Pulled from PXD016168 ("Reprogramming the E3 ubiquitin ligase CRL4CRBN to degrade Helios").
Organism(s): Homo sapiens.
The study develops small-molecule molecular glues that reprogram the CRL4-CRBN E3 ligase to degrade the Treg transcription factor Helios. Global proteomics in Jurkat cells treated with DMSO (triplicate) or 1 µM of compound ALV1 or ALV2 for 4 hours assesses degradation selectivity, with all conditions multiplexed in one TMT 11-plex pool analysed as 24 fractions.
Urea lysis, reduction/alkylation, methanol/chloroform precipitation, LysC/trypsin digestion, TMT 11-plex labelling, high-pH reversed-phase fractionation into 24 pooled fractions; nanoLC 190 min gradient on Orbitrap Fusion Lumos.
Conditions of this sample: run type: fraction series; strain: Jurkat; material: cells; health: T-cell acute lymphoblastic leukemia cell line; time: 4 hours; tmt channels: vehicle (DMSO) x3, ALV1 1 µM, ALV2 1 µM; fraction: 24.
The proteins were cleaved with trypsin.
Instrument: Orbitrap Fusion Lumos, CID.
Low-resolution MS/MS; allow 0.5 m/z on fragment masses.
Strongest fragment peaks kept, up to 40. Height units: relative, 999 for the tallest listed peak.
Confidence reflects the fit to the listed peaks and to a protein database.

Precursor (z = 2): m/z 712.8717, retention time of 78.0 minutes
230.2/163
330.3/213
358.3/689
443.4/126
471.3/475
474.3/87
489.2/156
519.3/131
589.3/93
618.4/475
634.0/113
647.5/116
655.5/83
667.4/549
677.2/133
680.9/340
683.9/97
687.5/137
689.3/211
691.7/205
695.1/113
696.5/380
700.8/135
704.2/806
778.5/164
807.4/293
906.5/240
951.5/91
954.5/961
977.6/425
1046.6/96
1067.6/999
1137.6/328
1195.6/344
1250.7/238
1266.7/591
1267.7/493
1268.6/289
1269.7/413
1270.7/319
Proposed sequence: [+229.1629]-QIFC[+57.0215]QAC[+57.0215]LR
How sure: 0.99
Other candidates: none
Precursor error: +1.5 ppm
Bonds covered: 8 of 8
Protein match: E3 ubiquitin-protein ligase UBR1 (UBR1, Q8IWV7)
Residues: 333-341
Precursor neutral mass: 1423.729 Da
Ion assignments:
m/z 1067.6: y(8)
m/z 954.5: y(7)
m/z 704.2: precursor-H2O 2+
m/z 358.3: b(1)
m/z 471.3: b(2)
m/z 618.4: b(3)
m/z 977.6: b(6)
m/z 1137.6: b(7)
m/z 807.4: y(6)
m/z 906.5: b(5)
m/z 1250.7: b(8)
m/z 330.3: a(1)
m/z 778.5: b(4)
m/z 519.3: y(4)
m/z 443.4: a(2)
m/z 647.5: y(5)